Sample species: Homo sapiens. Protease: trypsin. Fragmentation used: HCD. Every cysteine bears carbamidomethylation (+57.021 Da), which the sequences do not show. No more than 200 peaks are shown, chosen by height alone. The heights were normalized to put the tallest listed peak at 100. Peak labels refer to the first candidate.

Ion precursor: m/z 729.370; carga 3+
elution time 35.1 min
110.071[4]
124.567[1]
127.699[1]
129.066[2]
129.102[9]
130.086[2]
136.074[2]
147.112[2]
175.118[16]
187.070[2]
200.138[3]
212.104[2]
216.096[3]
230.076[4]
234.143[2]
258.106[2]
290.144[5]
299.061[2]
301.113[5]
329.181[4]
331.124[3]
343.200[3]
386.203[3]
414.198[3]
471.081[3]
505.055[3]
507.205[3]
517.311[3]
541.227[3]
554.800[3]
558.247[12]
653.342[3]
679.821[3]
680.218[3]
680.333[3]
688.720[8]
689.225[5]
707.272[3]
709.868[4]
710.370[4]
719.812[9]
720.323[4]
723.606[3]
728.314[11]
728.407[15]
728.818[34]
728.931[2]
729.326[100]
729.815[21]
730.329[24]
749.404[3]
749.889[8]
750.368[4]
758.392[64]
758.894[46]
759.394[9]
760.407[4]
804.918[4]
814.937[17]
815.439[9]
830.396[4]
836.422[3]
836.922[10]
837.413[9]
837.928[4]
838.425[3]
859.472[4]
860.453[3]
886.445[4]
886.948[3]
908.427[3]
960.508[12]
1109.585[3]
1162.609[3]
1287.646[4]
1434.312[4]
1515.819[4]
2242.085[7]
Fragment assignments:
y1	175.118
internal-TN	216.096
b2	230.076
internal-TNL	329.181
b3	331.124
b5-NH3	541.227
b5	558.247
y13(2+)	709.868
y13(2+) M+1	710.370
y14-NH3(2+)	749.889
b7-H2O	750.368
y14(2+)	758.392
y14(2+) M+1	758.894
y14(2+) M+2	759.394
y6	760.407
y15(2+)	814.937
y15(2+) M+1	815.439
y7	859.472
y8	960.508
y12-NH3	1287.646
Match: NDTNLIPNGSSITVNQTNKR (90%)
Molecular formula: C89H152N30O34
Share of listed intensity explained: 37%
Bonds covered: 9 of 19
Source protein: E3 ISG15--protein ligase HERC5 (HERC5, Q9UII4)
Measured neutral mass: 2185.088 Da